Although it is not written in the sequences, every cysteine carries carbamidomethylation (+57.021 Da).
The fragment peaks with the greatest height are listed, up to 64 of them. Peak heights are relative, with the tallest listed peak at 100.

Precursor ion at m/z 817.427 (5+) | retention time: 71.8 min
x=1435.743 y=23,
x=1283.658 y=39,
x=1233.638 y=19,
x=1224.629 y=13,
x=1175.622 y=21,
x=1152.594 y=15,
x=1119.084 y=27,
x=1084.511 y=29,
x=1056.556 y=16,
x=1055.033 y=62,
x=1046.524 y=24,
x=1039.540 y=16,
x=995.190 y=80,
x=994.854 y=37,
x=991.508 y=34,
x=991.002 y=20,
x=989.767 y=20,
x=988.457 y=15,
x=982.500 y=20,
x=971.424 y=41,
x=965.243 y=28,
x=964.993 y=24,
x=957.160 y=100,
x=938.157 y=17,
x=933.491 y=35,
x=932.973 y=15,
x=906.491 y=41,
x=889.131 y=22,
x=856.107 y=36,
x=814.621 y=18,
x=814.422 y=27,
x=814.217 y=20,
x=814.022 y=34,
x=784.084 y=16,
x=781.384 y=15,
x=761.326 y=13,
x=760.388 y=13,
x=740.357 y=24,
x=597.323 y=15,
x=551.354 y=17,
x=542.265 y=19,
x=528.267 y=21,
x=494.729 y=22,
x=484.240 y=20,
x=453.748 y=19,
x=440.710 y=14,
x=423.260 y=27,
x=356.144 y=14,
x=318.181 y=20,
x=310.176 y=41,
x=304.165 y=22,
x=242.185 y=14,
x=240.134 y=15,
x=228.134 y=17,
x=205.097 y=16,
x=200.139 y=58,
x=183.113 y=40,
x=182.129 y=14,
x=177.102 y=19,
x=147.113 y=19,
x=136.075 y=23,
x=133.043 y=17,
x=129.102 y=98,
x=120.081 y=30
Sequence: QVGNKTECALLGFVTDLKQDYQAVRNEVPEEKLYK
Reliability: 0.99
Modifications: only the fixed ones | Molecular formula: C180H288N48O58S | Taxon: Homo sapiens | Precursor neutral mass: 4082.099 Da | Order taken from the database: Q1-V2, G3-T6, E7-A9, T15-D16, Y21-V28, P29-E31
Ion assignments:
957.160	y24^3+
129.102	y1-H2O
995.190	y25^3+ iso1
1055.033	y17^2+
200.139	a2
906.491	y7
310.176	y2
971.424	b9-NH3
1283.658	y21^2+
994.854	y25^3+
856.107	y21^3+
933.491	y15^2+
991.508	y16^2+ iso1
814.022	precursor-NH3^5+
120.081	imm(F)
1084.511	b10-NH3
1119.084	y18^2+
814.422	precursor-NH3^5+ iso2
423.260	y3
740.357	b7-NH3
1046.524	y17-NH3^2+
136.075	imm(Y)
494.729	b9^2+
889.131	y22^3+
304.165	int GFV
1175.622	y19^2+
318.181	int LGF
991.002	y16^2+
814.217	precursor-NH3^5+ iso1
484.240	int PEEK
453.748	y7^2+
542.265	b10-H2O^2+
147.113	y1
177.102	int GF-CO
814.621	precursor-NH3^5+ iso3
228.134	b2
551.354	y4
938.157	y23^3+
133.043	imm(C(cam))
784.084	y19^3+
205.097	int GF
597.323	int PEEKL
1152.594	y29^3+
988.457	b9
356.144	int PEE
242.185	int LK
760.388	int PEEKLY
1224.629	y20-NH3^2+

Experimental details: Biological source: Homo sapiens. Sample details: clinical group: histologically normal; time: fetal; material: ovary; extract: basic reversed-phase peptide fractionation; method: basic reversed-phase fractionation, LTQ Orbitrap Elite; fraction: 15. The proteins underwent trypsin digestion. Tandem mass spectra were obtained by HCD.